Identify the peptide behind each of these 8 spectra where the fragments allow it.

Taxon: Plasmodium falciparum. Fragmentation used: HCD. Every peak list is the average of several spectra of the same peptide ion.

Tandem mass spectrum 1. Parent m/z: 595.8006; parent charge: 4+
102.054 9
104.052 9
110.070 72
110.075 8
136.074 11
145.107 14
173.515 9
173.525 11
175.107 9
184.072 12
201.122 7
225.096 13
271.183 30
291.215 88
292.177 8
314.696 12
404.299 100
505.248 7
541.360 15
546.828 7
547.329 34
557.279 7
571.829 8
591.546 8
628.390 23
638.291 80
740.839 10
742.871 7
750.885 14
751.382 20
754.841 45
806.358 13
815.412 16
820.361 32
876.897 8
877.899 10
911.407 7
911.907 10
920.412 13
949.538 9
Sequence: [+144.1021]-FGSSDIENEDRNMLSHLK[+144.1021], probability 99%
Peaks accounted for: y1 = 291.215 | y2 = 404.299 | y3 = 541.360 | y3++ = 271.183 | y4 = 628.390 | y4++ = 314.696 | y8++ = 571.829 | y11++ = 750.885 | y12++ = 815.412 | b1 = 292.177 | b5 = 638.291 | b6 = 751.382 | b12++ = 754.841 | b13++ = 820.361 | b14++ = 876.897 | b15++ = 920.412 | b4-H2O = 505.248 | b15-H2O++ = 911.407 | b15-NH3++ = 911.907 | precursor-NH3++++ = 591.546 | int LS = 201.122 | int SH = 225.096 | E immonium = 102.054 | M immonium = 104.052 | H immonium = 110.070 | whole tag = 145.107

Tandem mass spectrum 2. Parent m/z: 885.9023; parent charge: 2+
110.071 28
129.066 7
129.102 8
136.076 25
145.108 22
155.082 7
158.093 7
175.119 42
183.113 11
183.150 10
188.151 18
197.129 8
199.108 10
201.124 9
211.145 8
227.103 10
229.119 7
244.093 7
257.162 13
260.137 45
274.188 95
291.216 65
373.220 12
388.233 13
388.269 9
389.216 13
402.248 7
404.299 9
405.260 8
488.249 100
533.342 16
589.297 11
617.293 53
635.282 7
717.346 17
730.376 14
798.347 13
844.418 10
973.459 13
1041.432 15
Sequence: [+144.1021]-DIDEINEYMDDVR, probability 99%
Peaks accounted for: y1 = 175.119 | y2 = 274.188 | y3 = 389.216 | y5 = 635.282 | y6 = 798.347 | y8 = 1041.432 | b1 = 260.137 | b2 = 373.220 | b3 = 488.249 | b4 = 617.293 | b5 = 730.376 | b6 = 844.418 | b7 = 973.459 | y1-NH3 = 158.093 | y2-NH3 = 257.162 | a4 = 589.297 | int ID-CO = 201.124 | int ID = 229.119 | int NE = 244.093 | Y immonium = 136.076 | whole tag = 145.108

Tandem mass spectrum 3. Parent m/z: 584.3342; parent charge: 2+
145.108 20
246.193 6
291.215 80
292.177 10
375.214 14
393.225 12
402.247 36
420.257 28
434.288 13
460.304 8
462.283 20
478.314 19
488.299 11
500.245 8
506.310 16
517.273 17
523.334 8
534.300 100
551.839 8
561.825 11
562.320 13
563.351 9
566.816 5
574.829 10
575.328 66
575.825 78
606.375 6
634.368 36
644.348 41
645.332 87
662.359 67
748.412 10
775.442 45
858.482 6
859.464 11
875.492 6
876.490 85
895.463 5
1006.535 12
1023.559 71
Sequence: [+144.1021]-FTIQNEK[+144.1021], probability 99%
Peaks accounted for: y1 = 291.215 | y2 = 420.257 | y3 = 534.300 | y4 = 662.359 | y5 = 775.442 | y6 = 876.490 | b1 = 292.177 | b2 = 393.225 | b3 = 506.310 | b4 = 634.368 | b5 = 748.412 | y2-H2O = 402.247 | y3-NH3 = 517.273 | y4-H2O = 644.348 | y4-NH3 = 645.332 | y6-H2O = 858.482 | b2-H2O = 375.214 | b3-H2O = 488.299 | a3 = 478.314 | a4 = 606.375 | precursor-H2O++ = 575.328 | precursor-NH3++ = 575.825 | whole tag = 145.108

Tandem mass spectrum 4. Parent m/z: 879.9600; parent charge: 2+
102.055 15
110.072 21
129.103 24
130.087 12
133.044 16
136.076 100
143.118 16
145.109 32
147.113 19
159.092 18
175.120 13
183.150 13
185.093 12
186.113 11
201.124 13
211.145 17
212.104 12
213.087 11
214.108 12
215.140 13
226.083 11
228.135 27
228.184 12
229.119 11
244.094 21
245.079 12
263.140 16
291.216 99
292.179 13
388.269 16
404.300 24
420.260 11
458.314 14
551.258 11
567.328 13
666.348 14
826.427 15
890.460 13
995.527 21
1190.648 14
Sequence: [+144.1021]-FWLENVMQFEK[+144.1021], probability 99%
Peaks accounted for: y1 = 291.216 | y2 = 420.260 | y3 = 567.328 | y5 = 826.427 | b1 = 292.179 | E immonium = 102.055 | W immonium = 159.092 | whole tag = 145.109

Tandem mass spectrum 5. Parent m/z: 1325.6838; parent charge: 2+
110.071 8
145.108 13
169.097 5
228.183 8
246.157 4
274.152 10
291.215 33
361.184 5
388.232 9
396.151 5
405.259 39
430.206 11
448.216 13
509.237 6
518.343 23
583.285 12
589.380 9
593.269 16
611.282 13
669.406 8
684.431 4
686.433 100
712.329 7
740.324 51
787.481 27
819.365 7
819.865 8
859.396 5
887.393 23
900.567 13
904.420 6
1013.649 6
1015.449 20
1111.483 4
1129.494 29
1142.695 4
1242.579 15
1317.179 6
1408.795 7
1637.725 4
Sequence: [+144.1021]-ESSYEFQNIHEEILTPALNK[+144.1021], probability 99%
Peaks accounted for: y1 = 291.215 | y2 = 405.259 | y3 = 518.343 | y4 = 589.380 | y5 = 686.433 | y6 = 787.481 | y7 = 900.567 | y8 = 1013.649 | y9 = 1142.695 | y11 = 1408.795 | b1 = 274.152 | b2 = 361.184 | b3 = 448.216 | b4 = 611.282 | b5 = 740.324 | b6 = 887.393 | b7 = 1015.449 | b8 = 1129.494 | b9 = 1242.579 | b12 = 1637.725 | b12++ = 819.365 | y2-NH3 = 388.232 | y5-NH3 = 669.406 | b3-H2O = 430.206 | b4-H2O = 593.269 | b8-H2O = 1111.483 | a1 = 246.157 | a4 = 583.285 | a5 = 712.329 | a6 = 859.396 | precursor-NH3++ = 1317.179 | int PA = 169.097 | int HEE = 396.151 | int IHEE = 509.237 | H immonium = 110.071 | whole tag = 145.108 | b12++ isotope = 819.865

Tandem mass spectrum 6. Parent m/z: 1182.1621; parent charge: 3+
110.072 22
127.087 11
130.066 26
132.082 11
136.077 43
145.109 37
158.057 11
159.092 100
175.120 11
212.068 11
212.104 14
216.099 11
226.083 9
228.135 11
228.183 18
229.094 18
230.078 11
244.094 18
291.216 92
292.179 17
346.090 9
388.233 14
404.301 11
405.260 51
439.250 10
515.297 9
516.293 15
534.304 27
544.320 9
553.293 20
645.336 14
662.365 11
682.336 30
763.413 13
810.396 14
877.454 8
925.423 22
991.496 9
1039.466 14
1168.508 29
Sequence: [+144.1021]-FFNEQDNEWWYDDDFDNENNTQENK[+144.1021], probability 99%
Peaks accounted for: y1 = 291.216 | y2 = 405.260 | y3 = 534.304 | y4 = 662.365 | y5 = 763.413 | y6 = 877.454 | y7 = 991.496 | b1 = 292.179 | b2 = 439.250 | b3 = 553.293 | b4 = 682.336 | b5 = 810.396 | b6 = 925.423 | b7 = 1039.466 | b8 = 1168.508 | y2-NH3 = 388.233 | y3-H2O = 516.293 | y4-NH3 = 645.336 | int NT = 216.099 | int NE-H2O = 226.083 | int NN = 229.094 | int DN = 230.078 | int NE = 244.094 | int DDD = 346.090 | Y immonium = 136.077 | W immonium = 159.092 | whole tag = 145.109

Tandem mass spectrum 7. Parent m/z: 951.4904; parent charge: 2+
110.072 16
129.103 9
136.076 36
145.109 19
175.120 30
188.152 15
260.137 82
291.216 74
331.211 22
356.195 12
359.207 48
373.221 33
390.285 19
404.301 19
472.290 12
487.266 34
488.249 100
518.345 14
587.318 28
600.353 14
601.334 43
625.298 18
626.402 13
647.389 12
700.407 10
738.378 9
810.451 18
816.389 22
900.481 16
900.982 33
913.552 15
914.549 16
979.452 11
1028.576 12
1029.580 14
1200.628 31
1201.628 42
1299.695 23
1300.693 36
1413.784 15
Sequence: [+144.1021]-DVLDNDYIYENIK[+144.1021], probability 99%
Organism: Plasmodium falciparum
Peaks accounted for: y1 = 291.216 | y2 = 404.301 | y3 = 518.345 | y4 = 647.389 | y5 = 810.451 | y8 = 1201.628 | b1 = 260.137 | b2 = 359.207 | b3 = 472.290 | b4 = 587.318 | b6 = 816.389 | b7 = 979.452 | a2 = 331.211 | Y immonium = 136.076 | whole tag = 145.109

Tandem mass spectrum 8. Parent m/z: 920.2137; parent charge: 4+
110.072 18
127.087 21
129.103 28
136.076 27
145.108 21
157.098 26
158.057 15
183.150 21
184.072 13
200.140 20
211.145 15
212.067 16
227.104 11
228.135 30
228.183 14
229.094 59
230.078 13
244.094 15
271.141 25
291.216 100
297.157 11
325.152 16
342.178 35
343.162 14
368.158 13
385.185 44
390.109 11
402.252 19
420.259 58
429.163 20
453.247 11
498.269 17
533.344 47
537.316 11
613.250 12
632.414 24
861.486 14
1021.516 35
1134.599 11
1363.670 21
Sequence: [+144.1021]-EK[+144.1021]NYENNT[+79.9663]LNK[+144.1021]INNINDIC[+57.0215]NDVIEK[+144.1021], probability 65%; or [+144.1021]-EK[+144.1021]NY[+79.9663]ENNTLNK[+144.1021]INNINDIC[+57.0215]NDVIEK[+144.1021], probability 25%
Peaks accounted for (first sequence): y1 = 291.216 | y2 = 420.259 | y3 = 533.344 | y4 = 632.414 | y6 = 861.486 | y7 = 1021.516 | y8 = 1134.599 | y10 = 1363.670 | y2-H2O = 402.252 | int INN = 342.178 | int IND = 343.162 | int C[+57.0215]ND = 390.109 | Y immonium = 136.076 | whole tag = 145.108